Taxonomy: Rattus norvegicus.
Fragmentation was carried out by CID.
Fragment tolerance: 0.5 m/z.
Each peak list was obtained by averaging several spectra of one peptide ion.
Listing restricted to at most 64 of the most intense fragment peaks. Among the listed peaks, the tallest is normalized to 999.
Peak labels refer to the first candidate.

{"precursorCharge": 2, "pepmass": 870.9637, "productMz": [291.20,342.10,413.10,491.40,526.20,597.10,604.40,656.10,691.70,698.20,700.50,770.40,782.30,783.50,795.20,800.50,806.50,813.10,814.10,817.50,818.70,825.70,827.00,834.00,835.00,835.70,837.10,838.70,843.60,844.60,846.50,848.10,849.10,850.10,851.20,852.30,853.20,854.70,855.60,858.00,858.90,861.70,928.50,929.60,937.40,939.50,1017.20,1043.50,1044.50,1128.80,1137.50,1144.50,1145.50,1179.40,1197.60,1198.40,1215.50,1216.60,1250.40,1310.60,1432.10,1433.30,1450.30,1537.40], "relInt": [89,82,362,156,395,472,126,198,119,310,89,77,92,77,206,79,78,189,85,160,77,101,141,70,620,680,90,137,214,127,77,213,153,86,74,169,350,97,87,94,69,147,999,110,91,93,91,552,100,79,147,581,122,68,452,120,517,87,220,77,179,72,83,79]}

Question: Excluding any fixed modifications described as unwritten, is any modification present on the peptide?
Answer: Yes (cyclised carbamidomethylation on C1).

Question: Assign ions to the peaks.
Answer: y3 +SGK 291.20, y5 +SL 491.40, y6 +L 604.40, y9 +PNI 928.50, y10 +D 1043.50, y11 +T 1144.50, y12 +A 1215.50, y14^2 +AL 700.50, b3 +C[Pyro-carbamidomethyl]VV 342.10, b4 +A 413.10, b5 +L 526.20, b6 +A 597.10, b7 +T 698.20, b8 +D 813.10, b11 +PNI 1137.50, b12 +L 1250.40, y13-18 1310.60, b8-18 795.20, p-18^2 861.70, b8 M+1 814.10, y9 M+1 929.60, y10 M+1 1044.50, y11 M+1 1145.50, y12 M+1 1216.60

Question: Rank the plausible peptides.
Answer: C[Pyro-carbamidomethyl]VVALATDPNILSLSGK - 0.99